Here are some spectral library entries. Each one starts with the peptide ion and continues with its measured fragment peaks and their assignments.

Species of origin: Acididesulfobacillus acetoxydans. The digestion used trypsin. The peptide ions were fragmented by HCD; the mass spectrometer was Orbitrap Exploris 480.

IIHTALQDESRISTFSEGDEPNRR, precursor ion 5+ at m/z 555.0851
1) m=101.072 i=1874 imm Q
2) m=102.055 i=1023 imm E
3) m=104.053 i=1288
4) m=110.072 i=1084 imm H
5) m=112.087 i=597 imm R-NH3
6) m=120.081 i=6159 imm F
7) m=129.103 i=2295
8) m=147.113 i=489
9) m=175.120 i=2107 y1
10) m=189.088 i=756 internal-ST
11) m=199.182 i=672 a2
12) m=201.124 i=1125 internal-IS
13) m=215.140 i=801
14) m=225.124 i=479
15) m=267.116 i=830
16) m=271.663 i=1744 y4++
17) m=311.209 i=1440
18) m=333.720 i=472
19) m=336.185 i=5030 y5++
20) m=364.235 i=973 b3
21) m=366.151 i=661
22) m=422.209 i=3312 y7++
23) m=423.235 i=736 internal-IHTA
24) m=441.774 i=462
25) m=447.269 i=686 b4-H2O
26) m=465.280 i=682 b4
27) m=477.724 i=630 y8-H2O++
28) m=486.732 i=2242 y8++
29) m=491.258 i=710
30) m=493.592 i=582
31) m=518.312 i=2244 b5-H2O
32) m=525.280 i=747
33) m=527.246 i=987
34) m=527.500 i=761
35) m=529.212 i=470
36) m=530.247 i=7284 y9++
37) m=534.279 i=565
38) m=535.285 i=581
39) m=536.323 i=4245 b5
40) m=537.768 i=683
41) m=545.787 i=904 b10-H2O++
42) m=546.289 i=959 b10-H2O++ iso1
43) m=546.776 i=2697
44) m=549.615 i=998
45) m=582.294 i=858
46) m=584.290 i=3710 y15+++
47) m=603.781 i=1919 y10++
48) m=611.317 i=843
49) m=621.299 i=1043
50) m=621.966 i=604
51) m=627.308 i=2553 y16+++
52) m=631.837 i=890
53) m=632.329 i=453
54) m=632.819 i=887
55) m=633.047 i=818
56) m=637.309 i=825
57) m=649.406 i=1980 b6
58) m=653.970 i=520
59) m=654.311 i=1068 y11++
60) m=659.968 i=1153
61) m=660.312 i=643
62) m=661.078 i=620
63) m=661.338 i=1315
64) m=661.830 i=491
65) m=662.342 i=1460
66) m=663.310 i=2339
67) m=664.046 i=807
68) m=665.648 i=10000 y17+++
69) m=665.849 i=516
70) m=666.452 i=505
71) m=666.640 i=2095
72) m=696.660 i=1053
73) m=697.814 i=559 y12++
74) m=698.328 i=596
75) m=702.326 i=1137
76) m=702.660 i=4941
77) m=708.334 i=4725 y18+++
78) m=724.398 i=540
79) m=732.892 i=607 b13++
80) m=733.397 i=704 b13++ iso1
81) m=739.382 i=502
82) m=758.381 i=1628
83) m=765.402 i=820
84) m=766.404 i=865
85) m=770.045 i=543
86) m=774.416 i=891 b14-H2O++
87) m=774.907 i=1021 b14-NH3++
88) m=783.927 i=448
89) m=794.354 i=616
90) m=798.423 i=635
91) m=803.390 i=1084 y21+++
92) m=815.460 i=532
93) m=824.436 i=499
94) m=865.440 i=599
95) m=866.446 i=1274
96) m=867.428 i=620
97) m=871.470 i=1489
98) m=911.401 i=529
99) m=921.442 i=455
100) m=935.456 i=1128
ID confidence: confident, 99%